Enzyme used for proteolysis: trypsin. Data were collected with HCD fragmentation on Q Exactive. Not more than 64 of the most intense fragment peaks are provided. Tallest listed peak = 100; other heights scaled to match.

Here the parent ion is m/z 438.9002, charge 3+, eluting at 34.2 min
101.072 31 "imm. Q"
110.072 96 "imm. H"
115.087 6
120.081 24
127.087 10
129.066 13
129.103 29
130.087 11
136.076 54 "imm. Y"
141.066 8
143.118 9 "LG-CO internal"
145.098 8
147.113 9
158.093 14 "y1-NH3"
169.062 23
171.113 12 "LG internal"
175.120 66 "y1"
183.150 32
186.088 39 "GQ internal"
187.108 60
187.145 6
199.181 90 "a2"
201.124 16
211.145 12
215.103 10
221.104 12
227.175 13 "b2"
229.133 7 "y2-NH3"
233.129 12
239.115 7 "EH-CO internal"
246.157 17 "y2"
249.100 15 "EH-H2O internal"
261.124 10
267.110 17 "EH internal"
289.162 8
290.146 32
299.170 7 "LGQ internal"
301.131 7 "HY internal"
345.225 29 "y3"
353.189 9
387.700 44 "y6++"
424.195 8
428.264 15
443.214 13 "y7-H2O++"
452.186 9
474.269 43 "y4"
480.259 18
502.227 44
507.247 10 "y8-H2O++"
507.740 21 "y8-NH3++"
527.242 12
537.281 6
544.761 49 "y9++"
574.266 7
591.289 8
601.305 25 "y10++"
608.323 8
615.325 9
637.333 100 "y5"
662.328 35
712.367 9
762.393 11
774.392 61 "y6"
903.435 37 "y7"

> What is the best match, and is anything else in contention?
ILGQEHYEVAR
Assignment confidence: confident
Other candidates: none

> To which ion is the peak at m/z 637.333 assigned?
m/z 637.333 is assigned as y5, that is, the last 5 residues (YEVAR), charge 1+.

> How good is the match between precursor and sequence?
Using the theoretical m/z of 438.8982, one obtains an error of +4.5 ppm.

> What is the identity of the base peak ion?
The annotation at m/z 637.333 is y5, which stands for the last 5 residues (YEVAR), charge 1+.

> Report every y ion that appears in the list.
y1, y2, y3, y4, y5, y6, y7, y9 and y10.